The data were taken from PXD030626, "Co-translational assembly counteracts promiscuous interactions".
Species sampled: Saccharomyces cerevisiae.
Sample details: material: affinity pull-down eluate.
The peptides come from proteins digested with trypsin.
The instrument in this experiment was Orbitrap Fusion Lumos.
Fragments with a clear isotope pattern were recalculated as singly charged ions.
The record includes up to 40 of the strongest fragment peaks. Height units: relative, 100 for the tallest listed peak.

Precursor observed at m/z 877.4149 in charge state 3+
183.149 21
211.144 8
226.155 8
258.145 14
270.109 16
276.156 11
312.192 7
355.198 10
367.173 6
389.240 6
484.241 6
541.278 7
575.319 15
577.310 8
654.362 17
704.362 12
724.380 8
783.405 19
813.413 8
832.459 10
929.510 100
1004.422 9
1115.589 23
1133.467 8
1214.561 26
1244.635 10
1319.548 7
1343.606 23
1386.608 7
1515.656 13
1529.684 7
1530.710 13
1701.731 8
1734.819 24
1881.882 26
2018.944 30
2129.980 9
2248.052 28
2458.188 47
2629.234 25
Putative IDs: {"GDPITQHFGFGNDEWPKEWLEK": "99%"}
Elemental formula: C122H168N30O36; Error: -0.3 ppm; Intensity explained: 81%; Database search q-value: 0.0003; Protein match: DNA-directed RNA polymerase I subunit RPA135 (RPA135, P22138); Observed mass: 2629.223 Da; Order not shown by the fragments: G1-D2, G9-D13, E21-K22
Peaks accounted for:
183.15  internal PI-CO
211.14  internal PI
226.16  internal PK
258.15  y2-H2O
270.11  b3
276.16  y2
312.19  internal PIT
355.20  internal PKE
367.17  internal TQH
389.24  y3
484.24  b5
541.28  internal EWPK
575.32  y4
577.31  internal PITQH
654.36  internal PKEWL
704.36  y5
724.38  internal PITQHF
783.41  internal PKEWLE
832.46  y6
929.51  y7
1115.59  y8
1244.64  y9
1386.61  b13
1515.66  b14
1701.73  b15
1734.82  y14
1881.88  y15
2018.94  y16
2129.98  y17-NH3
2248.05  y18
2458.19  y20